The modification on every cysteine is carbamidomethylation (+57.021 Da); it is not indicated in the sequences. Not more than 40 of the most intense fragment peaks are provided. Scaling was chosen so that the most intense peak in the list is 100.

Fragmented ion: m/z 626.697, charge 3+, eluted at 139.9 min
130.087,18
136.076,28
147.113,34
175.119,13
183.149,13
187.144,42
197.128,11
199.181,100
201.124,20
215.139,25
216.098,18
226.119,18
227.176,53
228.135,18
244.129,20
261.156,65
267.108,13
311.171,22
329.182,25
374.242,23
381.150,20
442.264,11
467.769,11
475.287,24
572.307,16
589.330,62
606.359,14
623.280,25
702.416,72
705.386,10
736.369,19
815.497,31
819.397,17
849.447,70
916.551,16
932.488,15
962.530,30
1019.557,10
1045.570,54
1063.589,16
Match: ILIEHGADLTLLNTLNK
Conf.: very high
Modifications: none; Chemical formula: C84H144N22O26; Share of listed intensity explained: 83%; Cleavages seen: 12 of 16; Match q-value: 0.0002
Peak annotations: y1 +K = 147.113, y2 +N = 261.156, y3 +L = 374.242, y4 +T = 475.287, y5 +N = 589.330, y6 +L = 702.416, y7 +L = 815.497, y8 +T = 916.551, y13²⁺ = 705.386, b2 +IL = 227.176, b5 +IEH = 606.359, b8 +GAD = 849.447, b9 +L = 962.530, b10 +T = 1063.589, y1-NH3 = 130.087, y2-NH3 = 244.129, y5-NH3 = 572.307, b10-H2O = 1045.570, a2 = 199.181, internal LT-CO = 187.144, internal LT-H2O = 197.128, internal LT = 215.139, internal NT = 216.098, internal LN = 228.135, internal EH = 267.108, internal LNT-H2O = 311.171, internal LNT = 329.182, internal HGAD = 381.150, internal TLLN = 442.264

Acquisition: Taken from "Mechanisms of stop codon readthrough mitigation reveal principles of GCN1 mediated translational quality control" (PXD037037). Species listed for the study: Caenorhabditis elegans and Homo sapiens. The proteins had been digested by trypsin. For these measurements the instrument was Q Exactive HF and fragmentation was done by HCD.